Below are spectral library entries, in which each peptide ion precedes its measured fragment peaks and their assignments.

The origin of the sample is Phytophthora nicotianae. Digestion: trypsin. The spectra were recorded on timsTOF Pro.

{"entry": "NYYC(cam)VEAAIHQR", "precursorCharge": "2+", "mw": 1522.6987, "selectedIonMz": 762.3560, "ions": [[1523.709, 100, "precursor"], [1246.606, 25, "y10"], [824.444, 16, "y7"], [1083.540, 15, "y9"], [923.506, 12, "y8"], [1506.681, 11], [695.399, 8, "y6"], [1409.665, 6, "y11"], [1419.675, 4], [441.182, 4, "b3"], [624.329, 3], [440.239, 3, "y3"], [705.838, 3], [601.207, 3, "b4"], [829.316, 2, "b6"], [971.399, 2, "b8"], [553.323, 2, "y4"], [700.283, 2, "b5"], [1067.481, 2], [543.272, 2], [515.266, 2], [555.218, 1], [510.198, 1], [542.777, 1], [1420.652, 1], [900.358, 1, "b7"], [389.147, 1], [1613.822, 1], [834.429, 1], [744.368, 1]]}
ID confidence: 99%

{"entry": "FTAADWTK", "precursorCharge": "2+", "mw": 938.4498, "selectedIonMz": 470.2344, "ions": [[691.344, 100, "y6"], [792.394, 61, "y7"], [620.307, 25, "y5"], [802.374, 12], [549.270, 10, "y4"], [774.380, 9, "y7-H2O"], [434.243, 9, "y3"], [921.458, 5], [673.308, 5], [678.394, 4], [545.243, 3], [887.374, 3], [474.200, 2, "internal ADWT"], [497.244, 2], [221.131, 2, "a2"], [791.467, 2], [628.279, 2], [302.132, 2], [341.145, 2], [646.293, 2], [532.249, 1, "y4-NH3"], [417.206, 1], [611.274, 1], [527.228, 1], [258.118, 1], [885.356, 1], [999.462, 1], [792.570, 1], [452.233, 1], [564.349, 1], [370.188, 1], [664.324, 1]]}
ID confidence: 99%

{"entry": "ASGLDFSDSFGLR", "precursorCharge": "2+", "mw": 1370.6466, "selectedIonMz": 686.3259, "ions": [[843.507, 100], [730.423, 75], [1043.490, 57, "y9"], [1371.660, 42, "precursor"], [781.389, 36, "y7"], [1353.679, 31], [928.454, 31, "y8"], [1056.618, 30], [942.579, 29], [1185.663, 22], [629.377, 18], [694.352, 17, "y6"], [579.328, 14, "y5"], [501.288, 13], [529.264, 12], [1213.601, 11, "y11"], [607.305, 10, "y11++"], [1125.540, 9], [1300.602, 8, "y12"], [1336.740, 8], [388.231, 8], [512.231, 7], [430.198, 7], [625.323, 6], [1167.630, 6], [742.407, 6], [726.371, 5], [591.290, 5, "b6"], [642.342, 5], [444.214, 5, "b5"], [1039.575, 4], [1319.627, 4], [1196.607, 4], [511.261, 4], [967.476, 4], [398.209, 4], [853.458, 4], [699.367, 4], [709.364, 3], [317.196, 3], [494.230, 3], [301.186, 3], [881.392, 3], [521.263, 3], [542.271, 3], [1156.562, 3, "y10"], [665.329, 3], [1188.438, 3], [974.497, 3], [431.188, 3], [791.370, 2], [492.306, 2], [575.264, 2], [678.286, 2], [441.207, 2], [461.207, 2], [657.348, 2], [580.317, 2], [371.189, 2], [984.537, 2], [584.327, 2], [624.357, 2], [803.361, 2], [900.407, 2], [924.558, 2], [483.258, 2], [855.421, 2], [520.319, 2], [405.199, 2], [539.293, 2], [830.474, 2], [606.285, 2], [729.374, 2], [598.817, 2], [397.209, 2], [476.242, 2], [345.229, 2, "y3"], [644.345, 2], [856.538, 2], [526.247, 2], [321.530, 2], [446.220, 2], [1058.632, 2], [952.573, 2], [573.264, 2, "b6-H2O"], [880.453, 2], [463.218, 2, "internal LDFS"], [412.188, 2], [720.322, 2], [711.406, 2], [439.238, 2], [1037.554, 2], [968.495, 2], [1295.688, 2], [244.097, 2], [836.409, 2], [793.404, 2], [902.425, 2], [877.505, 1], [536.199, 1]]}
ID confidence: 90%

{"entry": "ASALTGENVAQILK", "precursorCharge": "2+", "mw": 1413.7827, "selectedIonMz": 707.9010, "ions": [[1072.607, 100, "y10"], [971.557, 98, "y9"], [1396.780, 47], [1414.781, 33], [1185.684, 16, "y11"], [785.495, 15, "y7"], [593.349, 15, "y11++"], [1167.677, 15, "y11-H2O"], [572.380, 14, "y5"], [914.528, 14, "y8"], [1256.713, 13, "y12"], [501.337, 13, "y4"], [444.245, 11, "b5"], [843.425, 11, "b9"], [994.565, 9], [373.288, 8, "y3"], [746.453, 8], [536.802, 7, "y10++"], [343.204, 7, "b4"], [690.379, 6], [671.448, 6, "y6"], [826.390, 6, "b9-NH3"], [566.295, 6], [892.518, 5], [426.233, 5, "b5-H2O"], [668.372, 5], [1108.602, 5], [744.335, 5], [813.419, 5], [1271.675, 4], [528.293, 4, "y10-NH3++"], [1258.643, 4], [689.895, 4], [416.252, 4, "a5"], [644.379, 4], [315.202, 4, "a4"], [954.528, 3, "y9-NH3"], [627.820, 3], [967.418, 3], [1054.562, 3], [212.104, 3, "b3-H2O"], [401.202, 3, "internal LTGE"], [620.359, 3, "y12-NH3++"], [1042.517, 3, "b11"], [555.299, 3], [1024.519, 3, "b11-H2O"], [420.212, 3], [331.162, 3], [694.358, 3], [526.288, 3], [598.297, 3], [244.130, 3], [418.257, 2], [527.803, 2, "y10-H2O++"], [603.330, 2], [965.500, 2], [260.194, 2, "y2"], [682.315, 2], [399.228, 2], [1038.577, 2], [1268.706, 2, "b13"], [612.328, 2], [530.259, 2], [712.332, 2], [1238.671, 2], [1007.479, 2], [1137.599, 2, "b12-H2O"], [1254.685, 2], [558.314, 2], [1155.620, 2, "b12"], [676.896, 2], [808.414, 2], [380.180, 2], [862.413, 2], [230.115, 2, "b3"], [300.141, 2], [473.263, 2], [846.486, 2], [796.406, 2], [182.449, 2], [502.367, 2], [868.417, 2], [912.445, 2], [427.228, 2], [880.431, 2], [756.472, 2], [477.224, 2], [1091.587, 2], [501.222, 2], [1110.625, 2], [471.218, 2], [738.377, 2], [413.213, 2, "internal NVAQ"], [835.422, 2], [858.455, 2], [1170.648, 2], [268.155, 1], [856.444, 1], [1169.645, 1], [242.117, 1]]}
ID confidence: 99%